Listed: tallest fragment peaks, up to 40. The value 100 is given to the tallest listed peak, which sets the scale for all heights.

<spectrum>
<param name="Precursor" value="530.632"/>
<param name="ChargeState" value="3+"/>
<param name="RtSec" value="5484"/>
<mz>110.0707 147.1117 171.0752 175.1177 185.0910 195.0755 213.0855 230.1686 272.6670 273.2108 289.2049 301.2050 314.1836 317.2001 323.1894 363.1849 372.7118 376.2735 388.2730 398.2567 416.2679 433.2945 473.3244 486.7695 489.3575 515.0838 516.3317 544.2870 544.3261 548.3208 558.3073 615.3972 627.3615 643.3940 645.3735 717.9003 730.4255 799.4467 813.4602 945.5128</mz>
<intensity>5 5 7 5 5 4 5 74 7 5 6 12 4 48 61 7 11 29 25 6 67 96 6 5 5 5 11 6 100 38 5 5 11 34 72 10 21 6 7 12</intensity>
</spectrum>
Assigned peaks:
376.2735: y1 +K[+229.1629]
433.2945: y2 +G
548.3208: y3 +D
645.3735: y4 +P
323.1894: y4++
317.2001: b1 +[+229.1629]-S
416.2679: b2 +V
544.3261: b3 +Q
643.3940: b4 +V
730.4255: b5 +S
945.5128: b7 +TN
627.3615: y4-H2O
314.1836: y4-H2O++
398.2567: b2-H2O
813.4602: b6-H2O
289.2049: a1
388.2730: a2
516.3317: a3
615.3972: a4
185.0910: PD-CO internal
213.0855: PD internal
230.1686: cleaved tag
Candidate: [+229.1629]-SVQVSTNPDGK[+229.1629], 99%
Modified residues: a TMT 6/10/11-plex tag on the N-terminus and a TMT 6/10/11-plex tag on K11
Monoisotopic mass: 1588.8826 Da
Explained intensity: 87%
Bond coverage: 9 of 10
Neutral mass: 1588.874 Da
Order not shown by the fragments: T6-N7

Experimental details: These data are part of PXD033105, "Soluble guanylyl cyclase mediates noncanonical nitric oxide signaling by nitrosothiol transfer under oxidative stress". The study's record names Mus musculus and Rattus norvegicus. Digestion protease: trypsin. The spectra were recorded on Q Exactive HF.